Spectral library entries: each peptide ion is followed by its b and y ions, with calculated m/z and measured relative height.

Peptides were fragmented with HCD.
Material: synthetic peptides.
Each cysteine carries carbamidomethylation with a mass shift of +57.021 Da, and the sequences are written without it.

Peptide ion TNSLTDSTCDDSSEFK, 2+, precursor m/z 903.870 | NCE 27
147.113	8	y1
216.098	53	b2
294.181	18	y2
303.130	59	b3
416.214	12	b4
423.224	5	y3
510.256	11	y4
517.262	11	b5
588.230	1	y10^2+
597.288	18	y5
632.289	8	b6
696.267	10	y12^2+
712.315	14	y6
719.321	4	b7
752.809	4	y13^2+
796.325	6	y14^2+
820.368	1	b8
827.342	17	y7
853.346	1	y15^2+
987.372	32	y8
1088.420	57	y9
1175.452	52	y10
1210.453	2	b11
1290.479	65	y11
1297.485	1	b12
1391.527	100	y12
1504.611	16	y13
1513.559	1	b14
1591.643	19	y14

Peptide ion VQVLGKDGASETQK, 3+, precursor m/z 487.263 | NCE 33
147.113	53	y1
228.134	100	b2
275.171	13	y2
327.203	17	b3
376.219	14	y3
482.241	21	y9^2+
505.262	19	y4
510.751	55	y10^2+
567.293	91	y11^2+
592.294	27	y5
616.828	87	y12^2+
663.331	24	y6
680.857	17	y13^2+
720.352	34	y7
835.379	60	y8
1020.496	31	y10
1133.580	13	y11

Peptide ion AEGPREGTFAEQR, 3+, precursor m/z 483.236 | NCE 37
175.119	58	y1
201.087	22	b2
258.108	5	b3
303.178	54	y2
432.220	26	y3
503.257	45	y4
595.799	9	y10^2+
624.310	100	y11^2+
650.326	18	y5
688.831	15	y12^2+
697.326	4	b7
751.373	5	y6
798.374	9	b8
808.395	11	y7
937.437	9	y8
945.442	15	b9

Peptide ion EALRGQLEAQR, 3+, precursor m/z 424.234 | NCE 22
175.119	8	y1
187.611	5	y3^2+
201.087	4	b2
252.132	3	y4^2+
303.178	14	y2
308.674	13	y5^2+
328.180	1	b6^2+
374.215	99	y3
384.722	1	b7^2+
401.214	1	y7^2+
479.265	19	y8^2+
503.257	100	y4
535.807	37	y9^2+
571.325	9	y10^2+
616.341	38	y5
655.352	4	b6
768.436	2	b7
801.421	1	y7

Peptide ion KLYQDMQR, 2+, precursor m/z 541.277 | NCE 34
175.119	23	y1
242.186	14	b2
303.178	4	y2
339.155	1	y5^2+
405.250	5	b3
420.687	3	y6^2+
434.218	29	y3
454.221	1	b7^2+
477.229	1	y7^2+
549.245	19	y4
648.335	5	b5
677.304	29	y5
779.376	1	b6
840.367	100	y6
907.434	1	b7
953.451	50	y7

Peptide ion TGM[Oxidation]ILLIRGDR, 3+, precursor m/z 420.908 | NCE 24
159.076	23	b2
175.119	6	y1
252.138	3	y4^2+
306.112	13	b3
308.680	3	y5^2+
365.222	18	y6^2+
419.196	3	b4
421.764	61	y7^2+
478.306	100	y8^2+
532.280	3	b5
551.824	93	y9^2+
580.334	86	y10^2+
616.353	2	y5